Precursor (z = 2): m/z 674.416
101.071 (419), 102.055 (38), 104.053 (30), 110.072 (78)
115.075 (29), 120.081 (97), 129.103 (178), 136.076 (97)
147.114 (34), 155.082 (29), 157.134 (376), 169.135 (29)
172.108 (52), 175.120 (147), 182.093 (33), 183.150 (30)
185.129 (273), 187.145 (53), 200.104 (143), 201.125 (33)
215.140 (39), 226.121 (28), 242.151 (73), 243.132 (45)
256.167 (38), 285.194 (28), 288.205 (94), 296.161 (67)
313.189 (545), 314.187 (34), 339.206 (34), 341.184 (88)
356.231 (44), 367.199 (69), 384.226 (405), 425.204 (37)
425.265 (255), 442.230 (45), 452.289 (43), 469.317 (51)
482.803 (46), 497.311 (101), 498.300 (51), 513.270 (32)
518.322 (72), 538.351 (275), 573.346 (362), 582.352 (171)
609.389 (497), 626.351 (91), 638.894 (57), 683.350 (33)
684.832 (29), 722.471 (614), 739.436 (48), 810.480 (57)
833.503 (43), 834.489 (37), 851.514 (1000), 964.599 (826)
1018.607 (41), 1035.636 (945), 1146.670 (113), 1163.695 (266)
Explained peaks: 175.120 = y1 +R | 288.205 = y2 +I | 425.265 = y3 +H | 538.351 = y4 +L | 609.389 = y5 +A | 722.471 = y6 +L | 851.514 = y7 +E | 964.599 = y8 +L | 482.803 = y8²⁺ | 1035.636 = y9 +A | 518.322 = y9²⁺ | 1163.695 = y10 +Q | 582.352 = y10²⁺ | 638.894 = y11²⁺ +L | 185.129 = b2 +AL | 313.189 = b3 +Q | 384.226 = b4 +A | 497.311 = b5 +L | 626.351 = b6 +E | 739.436 = b7 +L | 810.480 = b8 +A | 833.503 = y7-H2O | 834.489 = y7-NH3 | 1018.607 = y9-NH3 | 1146.670 = y10-NH3 | 573.346 = y10-H2O²⁺ | 296.161 = b3-NH3 | 367.199 = b4-NH3 | 157.134 = a2 | 285.194 = a3 | 356.231 = a4 | 469.317 = a5 | 172.108 = internal QA-CO | 200.104 = internal QA | 242.151 = internal LQ | 442.230 = internal QALE | 101.071 = Q immonium | 102.055 = E immonium | 110.072 = H immonium
Assignment: ALQALELALHIR (prob. 99%)
Modifications: none | Protein's organism: Nitratidesulfovibrio vulgaris | Neutral mass: 1346.817 Da | Order not fixed by the main ion series: none

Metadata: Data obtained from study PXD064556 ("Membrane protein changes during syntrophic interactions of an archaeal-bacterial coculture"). Species in the dataset: Nitratidesulfovibrio vulgaris str. Hildenborough and Methanococcus maripaludis S2. Recorded for this sample: material: whole cells; medium: CCMA medium, anaerobic, 37 °C; time: stationary phase. Enzyme used for proteolysis: trypsin. These are HCD spectra acquired on Orbitrap Exploris 480.